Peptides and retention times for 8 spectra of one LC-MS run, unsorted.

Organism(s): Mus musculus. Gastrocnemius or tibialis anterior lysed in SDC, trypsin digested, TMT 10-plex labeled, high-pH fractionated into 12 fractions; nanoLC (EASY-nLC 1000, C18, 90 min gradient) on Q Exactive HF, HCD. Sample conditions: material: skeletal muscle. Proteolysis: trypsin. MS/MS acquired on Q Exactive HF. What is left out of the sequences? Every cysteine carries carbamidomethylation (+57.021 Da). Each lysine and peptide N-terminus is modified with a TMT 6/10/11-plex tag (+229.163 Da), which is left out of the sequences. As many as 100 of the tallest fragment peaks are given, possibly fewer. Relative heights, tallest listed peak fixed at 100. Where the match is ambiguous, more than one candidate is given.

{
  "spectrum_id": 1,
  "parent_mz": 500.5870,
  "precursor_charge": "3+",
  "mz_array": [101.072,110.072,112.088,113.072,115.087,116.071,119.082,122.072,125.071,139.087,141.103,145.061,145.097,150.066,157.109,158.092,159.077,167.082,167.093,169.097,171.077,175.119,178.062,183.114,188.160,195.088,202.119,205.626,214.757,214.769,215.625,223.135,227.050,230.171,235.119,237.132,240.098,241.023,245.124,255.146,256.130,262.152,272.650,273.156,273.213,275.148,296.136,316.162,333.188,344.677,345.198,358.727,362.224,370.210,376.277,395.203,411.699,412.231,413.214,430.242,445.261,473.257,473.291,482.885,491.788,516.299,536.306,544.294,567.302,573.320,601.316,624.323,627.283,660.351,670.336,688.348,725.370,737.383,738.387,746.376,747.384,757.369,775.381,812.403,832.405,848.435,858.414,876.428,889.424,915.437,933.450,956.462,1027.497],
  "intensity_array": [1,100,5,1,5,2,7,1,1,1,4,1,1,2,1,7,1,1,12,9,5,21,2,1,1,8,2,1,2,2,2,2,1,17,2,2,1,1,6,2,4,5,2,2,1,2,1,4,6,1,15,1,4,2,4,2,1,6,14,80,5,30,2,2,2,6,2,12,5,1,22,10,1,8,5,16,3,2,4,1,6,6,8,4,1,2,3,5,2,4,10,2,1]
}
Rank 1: DQAGSSTGHPASR - very strong, 99%
Assignments:
- 101.072: Imm-Q
- 110.072: Imm-H
- 112.088: Imm-R-NH3
- 141.103: int. PA-CO
- 145.061: int. GS
- 157.109: y1-H2O
- 158.092: y1-NH3
- 159.077: int. TG
- 167.093: int. GH-CO
- 169.097: int. PA
- 175.119: y1
- 195.088: int. GH
- 215.625: y4++
- 230.171: tag ion
- 235.119: int. HP
- 245.124: y2-NH3
- 256.130: int. PAS
- 262.152: y2
- 275.148: y5-H2O++
- 296.136: int. TGH
- 316.162: y3-NH3
- 333.188: y3
- 345.198: b1
- 412.231: y4-H2O
- 413.214: y4-NH3
- 430.242: y4
- 445.261: a2
- 473.257: b2
- 516.299: a3
- 544.294: b3
- 567.302: y5
- 573.320: a4
- 601.316: b4
- 624.323: y6
- 660.351: a5
- 670.336: b5-H2O
- 688.348: b5
- 725.370: y7
- 747.384: a6
- 757.369: b6-H2O
- 775.381: b6
- 812.403: y8
- 848.435: a7
- 858.414: b7-H2O
- 876.428: b7
- 915.437: b8-H2O
- 933.450: b8
- 956.462: y10
- 1027.497: y11
RT: 11.6 min

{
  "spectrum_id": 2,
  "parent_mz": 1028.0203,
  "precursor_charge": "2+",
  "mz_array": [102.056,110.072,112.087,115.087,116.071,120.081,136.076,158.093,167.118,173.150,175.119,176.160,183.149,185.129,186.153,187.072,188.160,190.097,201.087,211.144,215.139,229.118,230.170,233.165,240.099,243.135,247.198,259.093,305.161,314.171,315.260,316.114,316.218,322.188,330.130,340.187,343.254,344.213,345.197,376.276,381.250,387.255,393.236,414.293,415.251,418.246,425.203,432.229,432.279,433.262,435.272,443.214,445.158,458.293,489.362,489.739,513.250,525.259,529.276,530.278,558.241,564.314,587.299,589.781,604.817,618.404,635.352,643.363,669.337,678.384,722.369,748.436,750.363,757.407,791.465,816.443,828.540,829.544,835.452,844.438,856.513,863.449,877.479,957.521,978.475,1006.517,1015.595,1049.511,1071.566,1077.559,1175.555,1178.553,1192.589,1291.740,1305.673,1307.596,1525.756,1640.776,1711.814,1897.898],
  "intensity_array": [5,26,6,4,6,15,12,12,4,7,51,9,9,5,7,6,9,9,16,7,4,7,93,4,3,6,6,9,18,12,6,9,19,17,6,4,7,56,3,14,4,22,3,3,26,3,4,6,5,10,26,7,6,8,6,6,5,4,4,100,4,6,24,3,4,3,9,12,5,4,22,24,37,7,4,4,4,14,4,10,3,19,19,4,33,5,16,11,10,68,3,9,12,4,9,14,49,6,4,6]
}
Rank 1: NADGYIDAEELAEIFR - very strong, 99%
Assignments:
- 102.056: Imm-E
- 112.087: Imm-R-NH3
- 120.081: Imm-F
- 136.076: Imm-Y
- 158.093: y1-NH3
- 175.119: y1
- 185.129: int. LA
- 187.072: int. AD
- 201.087: int. AE
- 215.139: int. EL-CO
- 229.118: int. ID
- 230.170: tag ion
- 243.135: int. EL
- 259.093: int. EE
- 305.161: y2-NH3
- 314.171: int. ELA
- 316.114: int. DAE
- 316.218: a1
- 322.188: y2
- 330.130: int. AEE
- 344.213: b1
- 387.255: a2
- 415.251: b2
- 418.246: y3-NH3
- 435.272: y3
- 443.214: int. AEEL
- 445.158: int. DAEE
- 513.250: b3-NH3
- 530.278: b3
- 564.314: y4
- 587.299: b4
- 635.352: y5
- 722.369: a5
- 748.436: y6
- 750.363: b5
- 835.452: a6
- 863.449: b6
- 877.479: y7
- 978.475: b7
- 1006.517: y8
- 1049.511: b8
- 1077.559: y9
- 1175.555: y10-NH3
- 1178.553: b9
- 1192.589: y10
- 1305.673: y11
- 1307.596: b10
- 1525.756: y13
- 1640.776: y14
- 1711.814: y15
RT: 89.2 min

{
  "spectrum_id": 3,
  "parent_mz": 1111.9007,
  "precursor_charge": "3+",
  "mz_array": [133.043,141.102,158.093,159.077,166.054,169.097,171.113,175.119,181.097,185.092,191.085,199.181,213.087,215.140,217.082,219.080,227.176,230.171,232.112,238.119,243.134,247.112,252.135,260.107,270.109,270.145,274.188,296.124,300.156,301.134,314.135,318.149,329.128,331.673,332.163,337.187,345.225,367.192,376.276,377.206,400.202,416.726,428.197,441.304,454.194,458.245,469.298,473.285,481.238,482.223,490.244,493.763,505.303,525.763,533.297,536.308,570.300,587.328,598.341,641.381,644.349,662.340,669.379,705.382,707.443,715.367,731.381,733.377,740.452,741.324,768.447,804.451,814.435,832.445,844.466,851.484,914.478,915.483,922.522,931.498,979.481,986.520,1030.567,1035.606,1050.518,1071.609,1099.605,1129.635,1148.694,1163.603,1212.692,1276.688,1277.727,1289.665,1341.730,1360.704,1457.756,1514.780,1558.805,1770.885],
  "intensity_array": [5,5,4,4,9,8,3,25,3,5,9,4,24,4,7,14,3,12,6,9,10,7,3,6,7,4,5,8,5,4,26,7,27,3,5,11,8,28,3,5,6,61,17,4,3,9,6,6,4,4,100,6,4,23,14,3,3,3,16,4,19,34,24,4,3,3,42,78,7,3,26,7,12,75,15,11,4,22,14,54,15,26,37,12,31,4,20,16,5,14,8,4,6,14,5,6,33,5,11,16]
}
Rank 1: M[Oxidation]GVEAVM[Oxidation]ALLEGTPDTPACVVSLSGNQAVR - very strong, 99%
Assignments:
- 133.043: Imm-C(cam)
- 141.102: int. PA-CO
- 158.093: y1-NH3
- 159.077: int. GT
- 169.097: int. PA
- 171.113: int. AV
- 175.119: y1
- 185.092: int. PD-CO
- 191.085: int. M[Oxidation]A-CO
- 199.181: int. LL-CO
- 213.087: int. PD
- 215.140: int. LE-CO
- 217.082: int. DT
- 219.080: int. M[Oxidation]A
- 227.176: int. LL
- 230.171: tag ion
- 232.112: int. CV-CO
- 243.134: int. LE
- 247.112: int. VM[Oxidation]
- 252.135: int. TPA-H2O
- 260.107: int. CV
- 270.145: int. TPA
- 274.188: y2
- 296.124: int. TPD-H2O
- 300.156: int. VEA
- 314.135: int. TPD
- 318.149: int. AVM[Oxidation]
- 329.128: int. PAC
- 332.163: int. M[Oxidation]AL
- 345.225: y3
- 377.206: b1
- 428.197: int. PACV
- 469.298: b3-CH4SO
- 473.285: y4
- 482.223: int. PDTPA
- 505.303: a3
- 533.297: b3
- 570.300: y5-NH3
- 587.328: y5
- 598.341: b4-CH4SO
- 644.349: y6
- 662.340: b4
- 669.379: b5-CH4SO
- 705.382: a5
- 715.367: b5-H2O
- 731.381: y7
- 733.377: b5
- 768.447: b6-CH4SO
- 804.451: a6
- 814.435: b6-H2O
- 832.445: b6
- 844.466: y8
- 914.478: y9-NH3
- 915.483: b7-CH4SO
- 931.498: y9
- 979.481: b7
- 986.520: b8-CH4SO
- 1030.567: y10
- 1050.518: b8
- 1099.605: b9-CH4SO
- 1129.635: y11
- 1163.603: b9
- 1212.692: b10-CH4SO
- 1276.688: b10
- 1289.665: y12
- 1341.730: b11-CH4SO
- 1360.704: y13
- 1457.756: y14
- 1558.805: y15
- 1770.885: y17
RT: 88.3 min

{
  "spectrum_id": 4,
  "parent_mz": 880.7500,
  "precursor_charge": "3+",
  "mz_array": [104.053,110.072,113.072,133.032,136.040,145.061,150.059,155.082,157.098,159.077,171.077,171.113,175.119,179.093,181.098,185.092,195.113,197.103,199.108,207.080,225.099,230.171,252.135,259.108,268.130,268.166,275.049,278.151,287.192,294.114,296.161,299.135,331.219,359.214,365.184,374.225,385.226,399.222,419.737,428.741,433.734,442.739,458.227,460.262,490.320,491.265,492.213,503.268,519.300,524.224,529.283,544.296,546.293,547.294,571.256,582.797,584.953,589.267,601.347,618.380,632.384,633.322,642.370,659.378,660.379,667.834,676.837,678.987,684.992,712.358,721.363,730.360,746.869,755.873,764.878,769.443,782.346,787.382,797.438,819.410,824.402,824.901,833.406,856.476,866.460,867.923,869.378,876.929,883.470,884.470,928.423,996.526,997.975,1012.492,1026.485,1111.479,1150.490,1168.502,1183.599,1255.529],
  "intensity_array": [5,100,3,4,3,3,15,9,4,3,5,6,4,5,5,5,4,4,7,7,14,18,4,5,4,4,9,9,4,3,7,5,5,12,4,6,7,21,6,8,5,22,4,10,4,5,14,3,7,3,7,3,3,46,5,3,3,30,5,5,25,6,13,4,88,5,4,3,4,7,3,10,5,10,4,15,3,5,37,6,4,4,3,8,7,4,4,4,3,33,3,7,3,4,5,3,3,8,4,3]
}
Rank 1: ETSLHSPSNTSASHSQGGGPPTSGM - very strong, 99%
Assignments:
- 104.053: Imm-M
- 110.072: Imm-H
- 145.061: int. SG
- 150.059: y1
- 155.082: int. GP
- 157.098: int. SP-CO
- 159.077: int. SA
- 171.113: int. PT-CO
- 181.098: int. PT-H2O
- 185.092: int. SP
- 195.113: int. PP
- 197.103: int. HS-CO
- 199.108: int. PT
- 207.080: y2
- 225.099: int. HS
- 230.171: tag ion
- 252.135: int. GPP
- 278.151: int. PPT-H2O
- 294.114: y3
- 296.161: int. PPT
- 299.135: int. PSN
- 331.219: a1
- 359.214: b1
- 399.222: b5++
- 433.734: b6-H2O++
- 442.739: b6++
- 460.262: b2
- 491.265: b7++
- 492.213: y5
- 519.300: a3
- 529.283: b3-H2O
- 547.294: b3
- 571.256: y6-H2O
- 582.797: b9-H2O++
- 589.267: y6
- 632.384: a4
- 633.322: b10-H2O++
- 642.370: b4-H2O
- 660.379: b4
- 676.837: b11-H2O++
- 712.358: b12-H2O++
- 721.363: b12++
- 755.873: b13-H2O++
- 764.878: b13++
- 769.443: a5
- 797.438: b5
- 824.402: b14-H2O++
- 824.901: b14-NH3++
- 833.406: b14++
- 856.476: a6
- 866.460: b6-H2O
- 867.923: b15-H2O++
- 876.929: b15++
- 884.470: b6
- 997.975: b18++
- 1026.485: b19++
RT: 24.7 min

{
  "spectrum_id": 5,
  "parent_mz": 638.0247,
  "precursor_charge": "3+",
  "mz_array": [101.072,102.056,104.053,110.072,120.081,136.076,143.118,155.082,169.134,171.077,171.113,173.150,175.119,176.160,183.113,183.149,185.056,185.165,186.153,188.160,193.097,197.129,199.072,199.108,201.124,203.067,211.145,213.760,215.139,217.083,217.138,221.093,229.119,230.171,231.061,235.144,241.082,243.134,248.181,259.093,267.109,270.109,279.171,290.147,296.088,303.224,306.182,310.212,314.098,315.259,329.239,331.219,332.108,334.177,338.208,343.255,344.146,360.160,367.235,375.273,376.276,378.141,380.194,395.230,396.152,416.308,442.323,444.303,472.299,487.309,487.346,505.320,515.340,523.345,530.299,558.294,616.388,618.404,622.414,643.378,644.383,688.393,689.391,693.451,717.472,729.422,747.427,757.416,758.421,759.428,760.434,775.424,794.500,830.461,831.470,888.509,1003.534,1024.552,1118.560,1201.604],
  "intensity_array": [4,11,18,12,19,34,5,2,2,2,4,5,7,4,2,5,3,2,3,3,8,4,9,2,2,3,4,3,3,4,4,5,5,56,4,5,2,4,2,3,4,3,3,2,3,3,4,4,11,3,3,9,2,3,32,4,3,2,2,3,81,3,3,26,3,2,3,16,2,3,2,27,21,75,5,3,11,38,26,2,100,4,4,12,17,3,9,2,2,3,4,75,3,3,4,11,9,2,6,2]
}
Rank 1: TLAEMIDDTAVFK - very strong, 99%
Assignments:
- 102.056: Imm-E
- 104.053: Imm-M
- 120.081: Imm-F
- 143.118: int. AV-CO
- 171.113: int. AV
- 199.072: int. DT-H2O
- 201.124: int. ID-CO
- 203.067: int. DD-CO
- 217.083: int. DT
- 229.119: int. ID
- 230.171: tag ion
- 231.061: int. DD
- 303.224: a1
- 314.098: int. DDT-H2O
- 331.219: b1
- 332.108: int. DDT
- 344.146: int. IDD
- 360.160: int. MID
- 376.276: y1
- 416.308: a2
- 444.303: b2
- 487.346: a3
- 515.340: b3
- 523.345: y2
- 616.388: a4
- 622.414: y3
- 644.383: b4
- 693.451: y4
- 747.427: a5
- 757.416: b5-H2O
- 775.424: b5
- 794.500: y5
- 888.509: b6
- 1003.534: b7
- 1024.552: y7
- 1118.560: b8
- 1201.604: b9-H2O
RT: 88.0 min

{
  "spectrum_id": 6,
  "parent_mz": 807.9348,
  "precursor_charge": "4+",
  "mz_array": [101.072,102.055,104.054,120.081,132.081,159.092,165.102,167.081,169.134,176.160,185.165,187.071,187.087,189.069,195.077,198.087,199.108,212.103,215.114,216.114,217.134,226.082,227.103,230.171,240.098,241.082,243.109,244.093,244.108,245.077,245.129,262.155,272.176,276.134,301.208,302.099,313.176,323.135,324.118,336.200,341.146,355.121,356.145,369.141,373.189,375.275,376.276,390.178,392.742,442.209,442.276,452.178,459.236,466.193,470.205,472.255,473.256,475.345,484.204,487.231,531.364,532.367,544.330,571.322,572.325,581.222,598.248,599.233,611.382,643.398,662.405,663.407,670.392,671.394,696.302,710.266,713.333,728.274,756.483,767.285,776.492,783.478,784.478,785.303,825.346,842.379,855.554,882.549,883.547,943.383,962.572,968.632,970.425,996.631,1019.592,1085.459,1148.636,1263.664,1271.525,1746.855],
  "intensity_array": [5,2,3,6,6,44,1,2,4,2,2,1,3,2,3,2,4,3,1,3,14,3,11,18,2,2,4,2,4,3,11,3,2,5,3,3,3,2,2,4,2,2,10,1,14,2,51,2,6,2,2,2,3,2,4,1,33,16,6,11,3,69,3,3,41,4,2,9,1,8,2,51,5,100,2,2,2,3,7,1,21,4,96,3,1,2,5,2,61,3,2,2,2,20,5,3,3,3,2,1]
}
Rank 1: AGDVVLVIPFQNPEEQDEGWLMGVK - very strong, 99%
Assignments:
- 101.072: Imm-Q
- 102.055: Imm-E
- 104.054: Imm-M
- 120.081: Imm-F
- 159.092: Imm-W
- 187.071: int. EG
- 189.069: int. MG
- 199.108: int. PE-CO
- 212.103: int. NP
- 215.114: int. QN-CO
- 216.114: int. GW-CO
- 217.134: int. PF-CO
- 227.103: int. PE
- 230.171: tag ion
- 243.109: int. QN
- 244.093: int. QD
- 244.108: int. GW
- 245.077: int. DE
- 245.129: int. PF
- 276.134: int. FQ
- 301.208: b1
- 302.099: int. DEG
- 323.135: int. NPE-H2O
- 341.146: int. NPE
- 356.145: int. PEE
- 373.189: int. PFQ
- 376.276: y1
- 390.178: int. FQN
- 473.256: b3
- 475.345: y2
- 484.204: int. PEEQ
- 487.231: int. PFQN
- 532.367: y3
- 544.330: a4
- 572.325: b4
- 599.233: int. PEEQD
- 643.398: a5
- 663.407: y4
- 671.394: b5
- 728.274: int. PEEQDE
- 756.483: a6
- 776.492: y5
- 784.478: b6
- 855.554: a7
- 883.547: b7
- 962.572: y6
- 968.632: a8
- 996.631: b8
- 1019.592: y7
- 1148.636: y8
- 1263.664: y9
- 1746.855: y13
RT: 94.0 min

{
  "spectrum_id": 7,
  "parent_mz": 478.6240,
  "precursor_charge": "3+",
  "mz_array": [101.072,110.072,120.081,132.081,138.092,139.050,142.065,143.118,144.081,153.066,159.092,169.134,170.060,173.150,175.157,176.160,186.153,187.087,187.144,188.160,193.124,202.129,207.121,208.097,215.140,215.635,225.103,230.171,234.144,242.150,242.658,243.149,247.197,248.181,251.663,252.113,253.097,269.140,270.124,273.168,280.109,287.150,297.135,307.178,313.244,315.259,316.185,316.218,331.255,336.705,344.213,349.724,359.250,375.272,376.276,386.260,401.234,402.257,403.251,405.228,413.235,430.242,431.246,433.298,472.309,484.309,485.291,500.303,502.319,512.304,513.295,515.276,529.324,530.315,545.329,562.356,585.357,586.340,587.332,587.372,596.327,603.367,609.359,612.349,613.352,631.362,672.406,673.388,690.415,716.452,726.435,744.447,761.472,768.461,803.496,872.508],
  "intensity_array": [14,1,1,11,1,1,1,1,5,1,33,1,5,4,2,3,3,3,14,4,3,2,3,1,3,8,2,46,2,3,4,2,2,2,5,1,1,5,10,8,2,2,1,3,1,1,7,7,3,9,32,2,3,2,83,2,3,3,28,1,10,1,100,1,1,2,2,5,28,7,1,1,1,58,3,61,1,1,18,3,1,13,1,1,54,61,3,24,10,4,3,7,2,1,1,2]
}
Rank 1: NSVTLQWK - very strong, 99%
Assignments:
- 101.072: Imm-Q
- 159.092: Imm-W
- 187.144: int. TL-CO
- 215.140: int. TL
- 230.171: tag ion
- 242.150: int. LQ
- 273.168: y2-NH3++
- 316.218: a1
- 344.213: b1
- 359.250: y1-NH3
- 376.276: y1
- 402.257: y4++
- 403.251: a2
- 413.235: b2-H2O
- 431.246: b2
- 512.304: b3-H2O
- 530.315: b3
- 545.329: y2-NH3
- 562.356: y2
- 603.367: a4
- 613.352: b4-H2O
- 631.362: b4
- 672.406: y3-H2O
- 673.388: y3-NH3
- 690.415: y3
- 716.452: a5
- 726.435: b5-H2O
- 744.447: b5
- 803.496: y4
- 872.508: b6
RT: 48.3 min

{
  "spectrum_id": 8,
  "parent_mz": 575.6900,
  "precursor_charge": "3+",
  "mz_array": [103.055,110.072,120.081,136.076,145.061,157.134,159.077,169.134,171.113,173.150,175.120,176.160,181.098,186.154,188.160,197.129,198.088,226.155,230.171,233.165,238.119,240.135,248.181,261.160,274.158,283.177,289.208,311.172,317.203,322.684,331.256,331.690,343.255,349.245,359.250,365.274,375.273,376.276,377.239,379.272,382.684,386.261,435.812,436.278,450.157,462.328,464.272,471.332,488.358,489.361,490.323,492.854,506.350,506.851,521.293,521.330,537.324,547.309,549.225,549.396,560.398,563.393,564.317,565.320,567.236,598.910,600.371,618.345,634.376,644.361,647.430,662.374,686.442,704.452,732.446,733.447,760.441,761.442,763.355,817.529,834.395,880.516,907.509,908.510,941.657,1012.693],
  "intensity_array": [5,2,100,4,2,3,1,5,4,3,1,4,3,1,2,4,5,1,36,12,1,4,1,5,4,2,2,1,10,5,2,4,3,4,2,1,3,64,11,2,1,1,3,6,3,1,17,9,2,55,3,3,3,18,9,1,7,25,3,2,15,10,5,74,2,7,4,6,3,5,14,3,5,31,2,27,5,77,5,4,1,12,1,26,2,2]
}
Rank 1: SFTPVFLGSALK - strong, 90%
Assignments:
- 120.081: Imm-F
- 145.061: int. GS
- 159.077: int. SA
- 169.134: int. PV-CO
- 171.113: int. LG
- 197.129: int. PV
- 230.171: tag ion
- 233.165: int. FL-CO
- 261.160: int. FL
- 289.208: a1
- 317.203: b1
- 359.250: y1-NH3
- 376.276: y1
- 436.278: a2
- 464.272: b2
- 489.361: y2
- 537.324: a3
- 547.309: b3-H2O
- 560.398: y3
- 565.320: b3
- 634.376: a4
- 644.361: b4-H2O
- 647.430: y4
- 662.374: b4
- 686.442: y5-H2O
- 704.452: y5
- 733.447: a5
- 761.442: b5
- 817.529: y6
- 880.516: a6
- 908.510: b6
RT: 82.2 min